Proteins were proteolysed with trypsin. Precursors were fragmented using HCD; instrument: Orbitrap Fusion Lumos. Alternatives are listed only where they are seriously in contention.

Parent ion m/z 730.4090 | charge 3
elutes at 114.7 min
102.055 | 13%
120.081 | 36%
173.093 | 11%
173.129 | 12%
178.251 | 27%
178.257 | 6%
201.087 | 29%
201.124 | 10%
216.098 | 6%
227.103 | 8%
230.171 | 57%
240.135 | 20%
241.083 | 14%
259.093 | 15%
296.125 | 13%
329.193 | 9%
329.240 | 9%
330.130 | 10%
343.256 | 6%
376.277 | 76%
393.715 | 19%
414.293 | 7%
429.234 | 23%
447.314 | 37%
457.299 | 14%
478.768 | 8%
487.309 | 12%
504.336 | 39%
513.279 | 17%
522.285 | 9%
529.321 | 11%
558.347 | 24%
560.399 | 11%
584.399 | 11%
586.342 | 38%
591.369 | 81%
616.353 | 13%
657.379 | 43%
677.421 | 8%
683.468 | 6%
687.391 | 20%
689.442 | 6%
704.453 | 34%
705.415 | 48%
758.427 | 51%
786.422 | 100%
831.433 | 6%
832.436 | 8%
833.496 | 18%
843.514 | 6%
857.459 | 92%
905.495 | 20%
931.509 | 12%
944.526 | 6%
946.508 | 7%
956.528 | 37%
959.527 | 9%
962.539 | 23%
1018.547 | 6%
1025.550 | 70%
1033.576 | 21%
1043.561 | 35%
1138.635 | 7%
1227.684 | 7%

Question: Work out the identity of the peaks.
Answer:
- 376.277: y1 +K[TMT6plex]
- 504.336: y2 +Q
- 591.369: y3 +S
- 704.453: y4 +L
- 833.496: y5 +E
- 962.539: y6 +E
- 1033.576: y7 +A
- 329.240: b1 +[TMT6plex]-V
- 457.299: b3 +GA
- 586.342: b4 +E
- 657.379: b5 +A
- 786.422: b6 +E
- 857.459: b7 +A
- 956.528: b8 +V
- 1043.561: b9 +S
- 1227.684: b11 +IA
- 487.309: y2-NH3
- 944.526: y6-H2O
- 1025.550: b9-H2O
- 1138.635: b10-H2O
- 558.347: a4
- 758.427: a6
- 173.093: int(AE-CO)
- 173.129: int(SI-CO)
- 201.087: int(AE)
- 201.124: int(SI)
- 216.098: int(SQ)
- 241.083: int(EE-H2O)
- 259.093: int(EE)
- 330.130: int(EAE)
- 102.055: imm. E
- 230.171: cleaved tag

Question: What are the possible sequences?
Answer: [TMT6plex]-VGAEAEAVSIAEELSQK[TMT6plex]
Assignment confidence: 99%

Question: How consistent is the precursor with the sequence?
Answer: The m/z should be 730.4070 in theory, so the error is +2.7 ppm.

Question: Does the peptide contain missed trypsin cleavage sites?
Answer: Count: 0.

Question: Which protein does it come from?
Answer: DegV family protein (Dhaf_2801, B8FXA6), residues 235 to 251.